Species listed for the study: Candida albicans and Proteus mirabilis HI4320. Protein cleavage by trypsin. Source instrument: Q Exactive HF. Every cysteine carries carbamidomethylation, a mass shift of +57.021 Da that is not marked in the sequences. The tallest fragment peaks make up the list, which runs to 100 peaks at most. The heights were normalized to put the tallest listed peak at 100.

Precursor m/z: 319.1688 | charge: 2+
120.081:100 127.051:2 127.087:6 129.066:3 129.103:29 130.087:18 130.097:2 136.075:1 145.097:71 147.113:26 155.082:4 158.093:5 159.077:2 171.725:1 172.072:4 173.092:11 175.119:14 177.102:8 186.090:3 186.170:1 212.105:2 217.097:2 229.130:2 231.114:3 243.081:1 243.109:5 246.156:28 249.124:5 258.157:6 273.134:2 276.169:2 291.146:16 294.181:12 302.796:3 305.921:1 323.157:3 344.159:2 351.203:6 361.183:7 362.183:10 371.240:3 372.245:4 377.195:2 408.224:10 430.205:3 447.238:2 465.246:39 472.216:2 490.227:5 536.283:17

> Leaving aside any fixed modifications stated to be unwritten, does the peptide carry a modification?
No, there is none to report.

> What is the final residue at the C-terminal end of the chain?
The residue is lysine (K).

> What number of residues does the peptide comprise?
7 residues long.

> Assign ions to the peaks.
y1 +K = 147.113; y2 +F = 294.181; y3 +G = 351.203; y4 +G = 408.224; y5 +G = 465.246; y6 +A = 536.283; b2 +TA = 173.092; b5 +GGG = 344.159; y1-18 = 129.103; y1-17 = 130.087; y2-18 = 276.169; b2-18 = 155.082; b3-18 = 212.105; a2 = 145.097; internal-AG = 129.066; internal-GGG = 172.072; internal-AGGG = 243.109; immonium F = 120.081

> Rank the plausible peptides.
TAGGGFK
Reliability: high

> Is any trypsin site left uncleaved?
None present.